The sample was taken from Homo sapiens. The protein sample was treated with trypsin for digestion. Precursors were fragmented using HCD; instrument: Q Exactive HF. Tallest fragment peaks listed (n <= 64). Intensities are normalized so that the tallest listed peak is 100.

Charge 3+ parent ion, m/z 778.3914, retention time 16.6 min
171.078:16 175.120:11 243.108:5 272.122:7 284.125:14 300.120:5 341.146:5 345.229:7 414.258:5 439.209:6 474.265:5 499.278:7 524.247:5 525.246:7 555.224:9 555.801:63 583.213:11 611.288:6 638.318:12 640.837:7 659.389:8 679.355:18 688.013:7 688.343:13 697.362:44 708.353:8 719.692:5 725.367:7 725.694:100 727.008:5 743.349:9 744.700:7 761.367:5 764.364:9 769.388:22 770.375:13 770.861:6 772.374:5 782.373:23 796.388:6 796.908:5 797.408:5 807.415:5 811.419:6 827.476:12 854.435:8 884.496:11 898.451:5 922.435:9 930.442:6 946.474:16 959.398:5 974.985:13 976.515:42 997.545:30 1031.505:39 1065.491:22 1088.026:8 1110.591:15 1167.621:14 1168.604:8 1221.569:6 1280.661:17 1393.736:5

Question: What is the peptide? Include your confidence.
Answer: TGP[+15.9949]P[+15.9949]GPSGISGP[+15.9949]P[+15.9949]GP[+15.9949]P[+15.9949]GPAGKEGLR (prob. 85%)

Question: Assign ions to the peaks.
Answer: 725.694 y23(3+); 555.801 y11(2+); 697.362 y14(2+); 1031.505 y22(2+); 997.545 y10; 769.388 y16(2+); 1280.661 y13; 171.078 GP[+15.9949] internal; 946.474 y20(2+); 1110.591 y11; 284.125 GP[+15.9949]P[+15.9949] internal; 1167.621 y12; 688.343 y14-H2O(2+); 974.985 y21(2+); 827.476 y8; 175.120 y1; 884.496 y9; 922.435 b11-H2O; 1088.026 y23(2+); 659.389 y6; 854.435 y18(2+); 345.229 y3; 688.013 y22(3+); 744.700 y24(3+); 499.278 y10(2+); 640.837 y13(2+); 272.122 b3; 930.442 b21(2+); 796.388 b9; 341.146 GP[+15.9949]P[+15.9949]G internal; 772.374 p-H2O(3+); 474.265 y4